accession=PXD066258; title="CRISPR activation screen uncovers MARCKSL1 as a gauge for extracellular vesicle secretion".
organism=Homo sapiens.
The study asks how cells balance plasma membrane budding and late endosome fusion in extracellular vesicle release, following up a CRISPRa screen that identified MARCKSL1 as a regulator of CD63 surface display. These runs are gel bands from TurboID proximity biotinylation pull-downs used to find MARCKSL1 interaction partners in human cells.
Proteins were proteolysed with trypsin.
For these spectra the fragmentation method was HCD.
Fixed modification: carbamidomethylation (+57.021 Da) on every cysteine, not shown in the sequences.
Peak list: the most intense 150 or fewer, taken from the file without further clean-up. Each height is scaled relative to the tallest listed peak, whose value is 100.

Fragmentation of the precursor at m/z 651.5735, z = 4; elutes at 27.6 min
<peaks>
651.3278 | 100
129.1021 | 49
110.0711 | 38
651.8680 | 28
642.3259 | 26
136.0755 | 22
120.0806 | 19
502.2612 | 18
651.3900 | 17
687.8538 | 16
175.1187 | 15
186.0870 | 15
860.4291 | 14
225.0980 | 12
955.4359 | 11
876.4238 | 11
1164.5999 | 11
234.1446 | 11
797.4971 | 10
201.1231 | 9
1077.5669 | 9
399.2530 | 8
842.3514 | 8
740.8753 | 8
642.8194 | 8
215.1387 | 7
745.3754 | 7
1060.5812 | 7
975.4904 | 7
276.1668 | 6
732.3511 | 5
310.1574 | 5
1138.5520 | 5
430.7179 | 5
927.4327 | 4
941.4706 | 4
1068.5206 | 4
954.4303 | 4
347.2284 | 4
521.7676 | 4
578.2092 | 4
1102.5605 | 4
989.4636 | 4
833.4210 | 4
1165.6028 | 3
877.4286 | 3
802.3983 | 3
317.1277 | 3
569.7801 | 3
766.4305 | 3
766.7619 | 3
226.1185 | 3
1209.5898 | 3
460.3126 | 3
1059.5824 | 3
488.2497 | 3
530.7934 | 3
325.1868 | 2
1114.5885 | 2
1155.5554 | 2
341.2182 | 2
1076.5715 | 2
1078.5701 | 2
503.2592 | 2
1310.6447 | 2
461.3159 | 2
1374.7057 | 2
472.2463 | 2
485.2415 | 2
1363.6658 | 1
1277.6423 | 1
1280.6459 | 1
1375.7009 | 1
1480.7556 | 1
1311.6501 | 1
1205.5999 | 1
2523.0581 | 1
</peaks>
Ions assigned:
ion	m/z
imm Y	136.08
y1	175.12
b2	186.09
y2	276.17
int AVGL	341.22
y8++	488.25
y4	502.26
y9++	569.78
y13++	740.88
y6	745.38
y7	876.42
y7 13C	877.43
y18++	941.47
y8	975.49
y9	1138.55
b23-H2O++	1155.56
y10	1209.59
y11	1310.64
y11 13C	1311.65
y13	1480.76
Proposed peptide: GQYTSGKGSSAVGLTAYVMKDPETR (prob. 0.99)
PTMs: none
Calculated monoisotopic mass: 2602.2697 Da
Precursor mass error: -1.9 ppm
Matched intensity: 21%
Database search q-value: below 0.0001
Protein: DNA replication licensing factor MCM4 (MCM4, P33991)
Neutral mass: 2602.265 Da
Order taken from the database: G1-Q2, Y3-K7, G8-V12, G13-L14, K20-D21, P22-E23